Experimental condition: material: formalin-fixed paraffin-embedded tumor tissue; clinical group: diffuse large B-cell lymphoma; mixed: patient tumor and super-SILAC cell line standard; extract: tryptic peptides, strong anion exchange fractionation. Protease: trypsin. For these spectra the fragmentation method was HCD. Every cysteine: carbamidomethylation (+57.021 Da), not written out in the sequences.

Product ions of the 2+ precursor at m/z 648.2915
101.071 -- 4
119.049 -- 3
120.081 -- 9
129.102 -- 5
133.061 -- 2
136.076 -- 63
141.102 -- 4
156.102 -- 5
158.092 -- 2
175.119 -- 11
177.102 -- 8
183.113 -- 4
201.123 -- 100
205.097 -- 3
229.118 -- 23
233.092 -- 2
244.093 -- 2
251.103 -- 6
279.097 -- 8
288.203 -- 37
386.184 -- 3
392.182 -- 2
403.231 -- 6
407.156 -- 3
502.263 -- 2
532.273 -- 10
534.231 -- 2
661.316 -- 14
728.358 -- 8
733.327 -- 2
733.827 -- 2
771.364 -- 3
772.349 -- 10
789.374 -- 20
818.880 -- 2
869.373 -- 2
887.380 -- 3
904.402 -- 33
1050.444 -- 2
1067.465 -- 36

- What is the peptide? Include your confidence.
  #1 DIYN[Deamidated]QEEDLR	0.99

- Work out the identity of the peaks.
  201.123 (a2) | 136.076 (Y immonium) | 288.203 (y2) | 1067.465 (y8) | 904.402 (y7) | 229.118 (b2) | 789.374 (y6) | 661.316 (y5) | 175.119 (y1) | 532.273 (y4) | 772.349 (y6-NH3) | 279.097 (int YN[Deamidated]) | 251.103 (int YN[Deamidated]-CO) | 403.231 (y3) | 101.071 (Q immonium) | 771.364 (y6-H2O) | 887.380 (y7-NH3) | 407.156 (int YN[Deamidated]Q) | 386.184 (y6-H2O++) | 1050.444 (y8-NH3) | 244.093 (int N[Deamidated]Q) | 392.182 (b3) | 158.092 (y1-NH3) | 534.231 (y8++)

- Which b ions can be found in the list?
  b2 and b3.

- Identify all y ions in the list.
  y1, y2, y3, y4, y5, y6, y7 and y8.